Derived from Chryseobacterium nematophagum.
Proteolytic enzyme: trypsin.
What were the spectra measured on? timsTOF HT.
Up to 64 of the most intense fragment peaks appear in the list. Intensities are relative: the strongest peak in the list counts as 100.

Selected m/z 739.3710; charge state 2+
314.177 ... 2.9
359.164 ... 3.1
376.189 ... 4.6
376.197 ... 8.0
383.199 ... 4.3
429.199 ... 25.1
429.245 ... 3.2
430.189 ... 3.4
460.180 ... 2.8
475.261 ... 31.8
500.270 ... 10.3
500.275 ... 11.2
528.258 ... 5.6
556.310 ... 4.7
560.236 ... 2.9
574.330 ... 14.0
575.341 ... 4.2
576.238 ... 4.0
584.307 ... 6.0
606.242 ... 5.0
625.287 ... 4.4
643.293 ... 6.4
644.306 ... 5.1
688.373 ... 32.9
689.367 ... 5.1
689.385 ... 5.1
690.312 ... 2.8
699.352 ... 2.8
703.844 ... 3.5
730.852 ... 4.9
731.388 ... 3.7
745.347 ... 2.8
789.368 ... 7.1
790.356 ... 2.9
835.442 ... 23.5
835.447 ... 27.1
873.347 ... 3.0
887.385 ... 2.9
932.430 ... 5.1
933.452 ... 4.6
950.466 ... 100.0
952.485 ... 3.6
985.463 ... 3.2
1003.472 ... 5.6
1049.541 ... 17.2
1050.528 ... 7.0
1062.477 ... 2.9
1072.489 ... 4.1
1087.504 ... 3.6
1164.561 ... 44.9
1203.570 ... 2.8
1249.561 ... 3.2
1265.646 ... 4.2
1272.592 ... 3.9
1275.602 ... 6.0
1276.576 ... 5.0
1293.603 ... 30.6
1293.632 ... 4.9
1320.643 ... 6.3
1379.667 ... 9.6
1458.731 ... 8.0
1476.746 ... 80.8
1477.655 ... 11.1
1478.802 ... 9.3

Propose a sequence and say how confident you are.
ALEDVDFNVVNSR (very strong)

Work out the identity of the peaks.
y3-NH3 (359.164), y3 (376.197), b4 (429.199), y4 (475.261), y5 (574.330), b6-H2O (625.287), b6 (643.293), y6 (688.373), y12 2+ (703.844), precursor-NH3 2+ (730.852), b7 (790.356), y7 (835.442), b8-NH3 (887.385), y8-NH3 (933.452), y8 (950.466), b9-H2O (985.463), b9 (1003.472), y9 (1049.541), y10 (1164.561), y11-H2O (1275.602), y11-NH3 (1276.576), y11 (1293.603)

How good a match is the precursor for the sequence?
Theory gives m/z 739.3677; the error is then +4.4 ppm.

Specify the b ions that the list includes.
b4, b6, b7 and b9.